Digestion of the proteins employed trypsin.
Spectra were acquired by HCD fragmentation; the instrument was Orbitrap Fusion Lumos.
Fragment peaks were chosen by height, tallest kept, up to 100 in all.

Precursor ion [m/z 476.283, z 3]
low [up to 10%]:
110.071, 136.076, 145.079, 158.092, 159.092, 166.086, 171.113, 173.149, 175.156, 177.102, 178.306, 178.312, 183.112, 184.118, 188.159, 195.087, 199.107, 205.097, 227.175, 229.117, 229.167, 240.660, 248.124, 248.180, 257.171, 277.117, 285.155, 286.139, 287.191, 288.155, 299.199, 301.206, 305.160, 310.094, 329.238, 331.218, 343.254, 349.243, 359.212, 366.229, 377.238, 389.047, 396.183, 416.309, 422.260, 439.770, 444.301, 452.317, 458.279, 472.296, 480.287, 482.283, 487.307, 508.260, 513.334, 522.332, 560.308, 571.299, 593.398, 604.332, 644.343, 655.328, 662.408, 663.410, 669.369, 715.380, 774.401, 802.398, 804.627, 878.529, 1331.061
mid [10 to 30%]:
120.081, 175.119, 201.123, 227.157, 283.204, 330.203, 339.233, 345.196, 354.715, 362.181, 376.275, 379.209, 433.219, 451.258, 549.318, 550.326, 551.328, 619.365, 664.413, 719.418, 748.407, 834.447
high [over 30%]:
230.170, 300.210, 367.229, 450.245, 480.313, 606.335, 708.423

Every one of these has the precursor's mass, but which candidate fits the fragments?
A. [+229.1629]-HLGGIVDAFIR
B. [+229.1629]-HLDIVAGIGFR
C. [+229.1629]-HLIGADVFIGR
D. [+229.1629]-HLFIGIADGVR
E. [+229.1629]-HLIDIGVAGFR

Select E ([+229.1629]-HLIDIGVAGFR). Totals of matched b and y ions: 5 for A, 12 for B, 7 for C, 5 for D and 16 for E.

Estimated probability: 0.99
Peak annotations:
* 110.071 = imm(H)
* 120.081 = imm(F)
* 158.092 = y1-NH3
* 171.113 = internal IG
* 175.119 = y1
* 177.102 = internal GF-CO
* 184.118 = b1²⁺
* 201.123 = internal ID-CO
* 205.097 = internal GF
* 227.175 = internal LI
* 229.117 = internal ID
* 230.170 = whole tag
* 240.660 = b2²⁺
* 285.155 = internal GVAG
* 286.139 = internal DIG
* 305.160 = y2-NH3
* 339.233 = a1
* 354.715 = b4²⁺
* 362.181 = y3-NH3
* 367.229 = b1
* 379.209 = y3
* 433.219 = y4-NH3
* 439.770 = b6²⁺
* 450.245 = y4
* 452.317 = a2
* 480.313 = b2
* 549.318 = y5
* 593.398 = b3
* 606.335 = y6
* 708.423 = b4
* 719.418 = y7
* 834.447 = y8
* 878.529 = b6